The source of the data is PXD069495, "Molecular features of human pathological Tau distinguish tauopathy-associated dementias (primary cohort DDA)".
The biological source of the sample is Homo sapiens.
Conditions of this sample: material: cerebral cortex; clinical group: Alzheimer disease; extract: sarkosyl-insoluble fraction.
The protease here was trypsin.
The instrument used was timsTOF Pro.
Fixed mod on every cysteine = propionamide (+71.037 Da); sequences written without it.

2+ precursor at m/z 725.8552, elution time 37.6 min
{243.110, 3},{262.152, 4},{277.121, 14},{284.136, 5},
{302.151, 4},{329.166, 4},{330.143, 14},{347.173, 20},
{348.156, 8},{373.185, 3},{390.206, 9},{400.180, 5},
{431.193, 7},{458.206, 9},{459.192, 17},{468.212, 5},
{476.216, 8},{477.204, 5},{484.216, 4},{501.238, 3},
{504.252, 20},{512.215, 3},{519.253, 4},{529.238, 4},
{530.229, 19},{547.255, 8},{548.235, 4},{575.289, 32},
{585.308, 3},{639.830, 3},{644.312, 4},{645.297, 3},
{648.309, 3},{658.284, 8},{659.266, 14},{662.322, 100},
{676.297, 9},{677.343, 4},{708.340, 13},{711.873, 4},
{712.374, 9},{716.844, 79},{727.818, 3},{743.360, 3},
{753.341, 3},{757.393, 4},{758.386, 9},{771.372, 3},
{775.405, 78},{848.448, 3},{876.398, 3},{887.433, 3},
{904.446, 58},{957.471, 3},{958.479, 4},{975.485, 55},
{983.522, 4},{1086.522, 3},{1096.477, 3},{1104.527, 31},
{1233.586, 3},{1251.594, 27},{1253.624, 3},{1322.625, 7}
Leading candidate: QAFEAELSANQSR [0.99]
Modifications: none
Elemental formula: C60H95N19O23
Precursor error: +7.6 ppm
Matched intensity: 86%
Bonds covered: 11 of 12
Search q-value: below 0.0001
Organism: Homo sapiens
Measured neutral mass: 1449.696 Da
Order not fixed by the main ion series: S12-R13
Fragment matches: internal NQ 243.110, y2 262.152, internal FE 277.121, b3-H2O 329.166, b3-NH3 330.143, b3 347.173, internal AFE 348.156, y3-NH3 373.185, y3 390.206, b4-H2O 458.206, b4-NH3 459.192, b4 476.216, y4 504.252, a5 519.253, b5-H2O 529.238, b5-NH3 530.229, b5 547.255, y5 575.289, y6-H2O 644.312, y6-NH3 645.297, b6-H2O 658.284, b6-NH3 659.266, y6 662.322, b6 676.297, prec-H2O++ 716.844, y7-H2O 757.393, y7-NH3 758.386, b7-H2O 771.372, y7 775.405, b8 876.398, y8-NH3 887.433, y8 904.446, y9-H2O 957.471, y9 975.485, y10-H2O 1086.522, y10 1104.527, y11-H2O 1233.586, y11 1251.594, y12 1322.625